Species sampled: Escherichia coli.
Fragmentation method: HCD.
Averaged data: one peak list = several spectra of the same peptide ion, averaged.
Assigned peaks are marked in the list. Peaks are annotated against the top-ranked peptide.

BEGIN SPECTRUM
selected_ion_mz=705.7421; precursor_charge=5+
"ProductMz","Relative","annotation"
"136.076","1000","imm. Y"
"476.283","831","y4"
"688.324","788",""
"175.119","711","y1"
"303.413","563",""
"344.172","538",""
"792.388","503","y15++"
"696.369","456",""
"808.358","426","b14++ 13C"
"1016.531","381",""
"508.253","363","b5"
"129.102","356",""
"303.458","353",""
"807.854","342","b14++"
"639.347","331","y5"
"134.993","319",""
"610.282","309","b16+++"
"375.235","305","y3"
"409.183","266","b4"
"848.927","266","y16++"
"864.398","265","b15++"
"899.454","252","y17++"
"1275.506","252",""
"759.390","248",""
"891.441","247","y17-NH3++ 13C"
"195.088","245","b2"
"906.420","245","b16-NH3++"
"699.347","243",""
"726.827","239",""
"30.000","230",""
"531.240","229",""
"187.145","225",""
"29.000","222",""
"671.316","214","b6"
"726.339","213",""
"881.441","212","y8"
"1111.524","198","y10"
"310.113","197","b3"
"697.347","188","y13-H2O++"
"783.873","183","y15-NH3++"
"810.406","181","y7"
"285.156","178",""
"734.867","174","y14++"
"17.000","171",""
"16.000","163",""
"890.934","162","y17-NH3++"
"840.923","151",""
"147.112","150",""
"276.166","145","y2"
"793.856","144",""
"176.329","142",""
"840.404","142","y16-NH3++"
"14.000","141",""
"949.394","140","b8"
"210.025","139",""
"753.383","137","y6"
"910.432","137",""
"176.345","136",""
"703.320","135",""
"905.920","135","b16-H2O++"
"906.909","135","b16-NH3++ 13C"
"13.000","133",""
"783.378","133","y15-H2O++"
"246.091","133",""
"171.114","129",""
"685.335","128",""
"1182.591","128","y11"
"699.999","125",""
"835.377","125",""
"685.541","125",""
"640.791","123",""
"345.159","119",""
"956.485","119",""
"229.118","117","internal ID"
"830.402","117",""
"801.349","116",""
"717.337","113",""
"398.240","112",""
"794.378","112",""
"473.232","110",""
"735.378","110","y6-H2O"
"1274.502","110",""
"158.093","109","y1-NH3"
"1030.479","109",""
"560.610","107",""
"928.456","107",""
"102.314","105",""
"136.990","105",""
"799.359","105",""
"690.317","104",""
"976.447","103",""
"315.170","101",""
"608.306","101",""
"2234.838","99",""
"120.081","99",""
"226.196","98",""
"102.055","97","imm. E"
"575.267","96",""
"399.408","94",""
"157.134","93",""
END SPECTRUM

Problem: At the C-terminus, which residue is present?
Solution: Arginine, symbol R.

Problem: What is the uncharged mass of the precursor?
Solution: 3523.674 Da. Working: subtract the proton mass 1.00728 from the m/z, then multiply by 5.

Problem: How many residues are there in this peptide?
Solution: It has 32 residues.

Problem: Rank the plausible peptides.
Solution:
1) GHDVVYYDKTDTGYLTIDGTKATEAGNYTVTR (prob. 0.99)

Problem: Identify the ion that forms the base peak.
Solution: The ion observed at m/z 136.076 is imm. Y. It represents the immonium ion of tyrosine.

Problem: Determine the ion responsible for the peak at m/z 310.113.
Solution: The signal at m/z 310.113 corresponds to b3, namely the first 3 residues (GHD), charge 1+.